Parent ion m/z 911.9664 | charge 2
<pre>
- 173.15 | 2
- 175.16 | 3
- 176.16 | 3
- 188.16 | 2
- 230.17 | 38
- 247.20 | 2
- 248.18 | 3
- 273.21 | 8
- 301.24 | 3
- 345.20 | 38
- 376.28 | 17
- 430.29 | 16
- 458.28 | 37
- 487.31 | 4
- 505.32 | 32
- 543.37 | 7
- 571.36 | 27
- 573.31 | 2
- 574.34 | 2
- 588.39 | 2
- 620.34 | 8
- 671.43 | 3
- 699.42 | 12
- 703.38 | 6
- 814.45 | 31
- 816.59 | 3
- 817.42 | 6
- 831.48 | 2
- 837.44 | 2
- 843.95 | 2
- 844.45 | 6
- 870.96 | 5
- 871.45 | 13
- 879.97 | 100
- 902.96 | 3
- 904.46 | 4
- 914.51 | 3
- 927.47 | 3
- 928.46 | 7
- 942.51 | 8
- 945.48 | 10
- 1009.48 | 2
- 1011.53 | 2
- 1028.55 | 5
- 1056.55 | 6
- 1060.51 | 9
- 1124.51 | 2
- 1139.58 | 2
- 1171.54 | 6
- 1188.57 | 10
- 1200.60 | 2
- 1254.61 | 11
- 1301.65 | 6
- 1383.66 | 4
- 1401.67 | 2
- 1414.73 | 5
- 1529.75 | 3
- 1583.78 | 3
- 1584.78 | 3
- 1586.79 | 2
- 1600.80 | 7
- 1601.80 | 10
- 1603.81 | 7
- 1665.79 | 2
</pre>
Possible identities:
- [+229.1629]-DLIQDQNM[+15.9949]DEK[+229.1629] | secure
Modifications: a TMT 6/10/11-plex tag on the N-terminus, oxidation on M8 and a TMT 6/10/11-plex tag on K11; Formula: C70[13C]8H129N17[15N]2O28S; Monoisotopic mass: 1821.9184 Da; Matched intensity: 79%; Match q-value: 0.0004; Source protein: Pinin (Pnn, D3ZAY8); Observed mass: 1821.918 Da; Stretches of unproven order: none
Ion assignments:
<pre>
- 173.15 | 2 [unassigned]
- 175.16 | 3 [unassigned]
- 176.16 | 3 [unassigned]
- 188.16 | 2 [unassigned]
- 230.17 | 38 [intact tag]
- 247.20 | 2 [unassigned]
- 248.18 | 3 [unassigned]
- 273.21 | 8 [unassigned]
- 301.24 | 3 [unassigned]
- 345.20 | 38 [b_1+]
- 376.28 | 17 [y_1+]
- 430.29 | 16 [a_2+]
- 458.28 | 37 [b_2+]
- 487.31 | 4 [y_2-H2O+]
- 505.32 | 32 [y_2+]
- 543.37 | 7 [a_3+]
- 571.36 | 27 [b_3+]
- 573.31 | 2 [unassigned]
- 574.34 | 2 [unassigned]
- 588.39 | 2 [unassigned]
- 620.34 | 8 [y_3+]
- 671.43 | 3 [a_4+]
- 699.42 | 12 [b_4+]
- 703.38 | 6 [y_4-CH4SO+]
- 814.45 | 31 [b_5+]
- 816.59 | 3 [unassigned]
- 817.42 | 6 [y_5-CH4SO+]
- 831.48 | 2 [unassigned]
- 837.44 | 2 [unassigned]
- 843.95 | 2 [unassigned]
- 844.45 | 6 [unassigned]
- 870.96 | 5 [unassigned]
- 871.45 | 13 [unassigned]
- 879.97 | 100 [precursor-CH4SO++]
- 902.96 | 3 [precursor-H2O++]
- 904.46 | 4 [unassigned]
- 914.51 | 3 [a_6+]
- 927.47 | 3 [unassigned]
- 928.46 | 7 [unassigned]
- 942.51 | 8 [b_6+]
- 945.48 | 10 [y_6-CH4SO+]
- 1009.48 | 2 [y_6+]
- 1011.53 | 2 [unassigned]
- 1028.55 | 5 [a_7+]
- 1056.55 | 6 [b_7+]
- 1060.51 | 9 [y_7-CH4SO+]
- 1124.51 | 2 [y_7+]
- 1139.58 | 2 [b_8-CH4SO+]
- 1171.54 | 6 [unassigned]
- 1188.57 | 10 [y_8-CH4SO+]
- 1200.60 | 2 [unassigned]
- 1254.61 | 11 [b_9-CH4SO+]
- 1301.65 | 6 [y_9-CH4SO+]
- 1383.66 | 4 [b_10-CH4SO+]
- 1401.67 | 2 [unassigned]
- 1414.73 | 5 [y_10-CH4SO+]
- 1529.75 | 3 [unassigned]
- 1583.78 | 3 [unassigned]
- 1584.78 | 3 [unassigned]
- 1586.79 | 2 [unassigned]
- 1600.80 | 7 [unassigned]
- 1601.80 | 10 [unassigned]
- 1603.81 | 7 [unassigned]
- 1665.79 | 2 [unassigned]
</pre>

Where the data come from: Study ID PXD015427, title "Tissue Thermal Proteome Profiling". Taxonomy: Rattus norvegicus. Digestion of the proteins employed trypsin. These are HCD spectra acquired on Q Exactive.